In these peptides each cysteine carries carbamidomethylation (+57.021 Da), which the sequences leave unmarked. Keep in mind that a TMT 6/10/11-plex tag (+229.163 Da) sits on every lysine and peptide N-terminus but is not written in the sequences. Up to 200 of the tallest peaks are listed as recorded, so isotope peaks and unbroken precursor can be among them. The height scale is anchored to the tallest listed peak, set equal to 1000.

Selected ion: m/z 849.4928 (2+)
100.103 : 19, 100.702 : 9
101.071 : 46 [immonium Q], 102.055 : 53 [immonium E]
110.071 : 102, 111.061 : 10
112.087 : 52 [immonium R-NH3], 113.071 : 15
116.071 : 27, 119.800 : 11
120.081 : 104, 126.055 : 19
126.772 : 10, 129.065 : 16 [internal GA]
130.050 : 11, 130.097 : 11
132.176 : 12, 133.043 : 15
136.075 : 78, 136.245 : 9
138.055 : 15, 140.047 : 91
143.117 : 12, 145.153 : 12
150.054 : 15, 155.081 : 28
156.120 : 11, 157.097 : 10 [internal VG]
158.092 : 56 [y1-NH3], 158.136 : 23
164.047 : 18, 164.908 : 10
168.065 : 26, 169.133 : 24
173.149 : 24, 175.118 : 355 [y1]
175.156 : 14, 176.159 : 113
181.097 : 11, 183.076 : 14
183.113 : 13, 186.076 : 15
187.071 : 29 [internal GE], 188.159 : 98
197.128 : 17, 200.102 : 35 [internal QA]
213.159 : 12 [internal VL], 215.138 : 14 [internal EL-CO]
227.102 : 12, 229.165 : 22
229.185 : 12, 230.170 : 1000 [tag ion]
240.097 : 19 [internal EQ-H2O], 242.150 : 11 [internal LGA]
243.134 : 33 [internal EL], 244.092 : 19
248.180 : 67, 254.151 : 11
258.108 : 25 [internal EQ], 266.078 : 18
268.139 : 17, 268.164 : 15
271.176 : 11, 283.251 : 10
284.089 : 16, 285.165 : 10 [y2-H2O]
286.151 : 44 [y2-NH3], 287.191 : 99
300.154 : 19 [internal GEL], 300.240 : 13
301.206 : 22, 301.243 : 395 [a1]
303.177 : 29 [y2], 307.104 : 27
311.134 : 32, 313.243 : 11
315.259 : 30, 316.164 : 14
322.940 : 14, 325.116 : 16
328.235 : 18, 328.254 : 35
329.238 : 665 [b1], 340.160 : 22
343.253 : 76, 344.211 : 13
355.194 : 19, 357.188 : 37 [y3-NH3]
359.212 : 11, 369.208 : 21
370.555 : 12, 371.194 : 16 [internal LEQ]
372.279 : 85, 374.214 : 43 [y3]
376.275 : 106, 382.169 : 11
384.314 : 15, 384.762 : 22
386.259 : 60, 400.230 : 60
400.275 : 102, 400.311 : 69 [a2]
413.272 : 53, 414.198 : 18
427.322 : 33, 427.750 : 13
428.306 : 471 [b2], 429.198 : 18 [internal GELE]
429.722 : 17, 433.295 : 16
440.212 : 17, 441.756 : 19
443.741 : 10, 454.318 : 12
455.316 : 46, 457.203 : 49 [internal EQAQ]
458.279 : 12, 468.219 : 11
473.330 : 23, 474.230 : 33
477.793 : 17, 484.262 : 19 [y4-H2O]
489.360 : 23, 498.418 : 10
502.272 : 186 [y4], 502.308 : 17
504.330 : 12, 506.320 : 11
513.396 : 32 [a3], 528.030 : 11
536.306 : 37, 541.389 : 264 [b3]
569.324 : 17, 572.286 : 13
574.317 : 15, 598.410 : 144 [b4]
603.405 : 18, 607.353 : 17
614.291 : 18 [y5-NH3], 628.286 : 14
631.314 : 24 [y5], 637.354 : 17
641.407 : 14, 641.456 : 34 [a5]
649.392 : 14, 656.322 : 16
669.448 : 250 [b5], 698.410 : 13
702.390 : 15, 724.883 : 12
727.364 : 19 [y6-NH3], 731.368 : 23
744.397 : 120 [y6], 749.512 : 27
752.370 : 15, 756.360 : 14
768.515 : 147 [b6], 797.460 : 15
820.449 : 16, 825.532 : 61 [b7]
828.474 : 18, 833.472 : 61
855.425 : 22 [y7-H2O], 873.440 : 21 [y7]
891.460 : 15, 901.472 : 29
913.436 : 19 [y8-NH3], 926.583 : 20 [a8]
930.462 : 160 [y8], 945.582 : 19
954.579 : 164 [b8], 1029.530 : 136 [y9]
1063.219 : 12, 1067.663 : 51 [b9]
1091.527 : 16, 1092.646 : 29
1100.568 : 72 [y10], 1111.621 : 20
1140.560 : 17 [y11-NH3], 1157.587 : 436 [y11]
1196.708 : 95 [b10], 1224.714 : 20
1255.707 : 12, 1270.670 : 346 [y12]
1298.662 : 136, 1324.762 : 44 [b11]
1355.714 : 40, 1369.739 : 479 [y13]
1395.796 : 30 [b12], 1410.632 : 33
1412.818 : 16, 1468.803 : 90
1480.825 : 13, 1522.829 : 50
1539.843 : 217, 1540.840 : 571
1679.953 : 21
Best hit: VVLGAVGELEQAQR [very high, 99%]
Modifications: only the fixed ones; Error: +2.1 ppm; Bond coverage: 13 of 13; Species: Nematostella vectensis; Measured neutral mass: 1696.971 Da; Stretches of unproven order: none

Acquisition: The biological material was derived from Nematostella vectensis. Sample details: material: decellularized mesoglea (extracellular matrix). Proteolytic enzyme: trypsin. The instrument used was Q Exactive.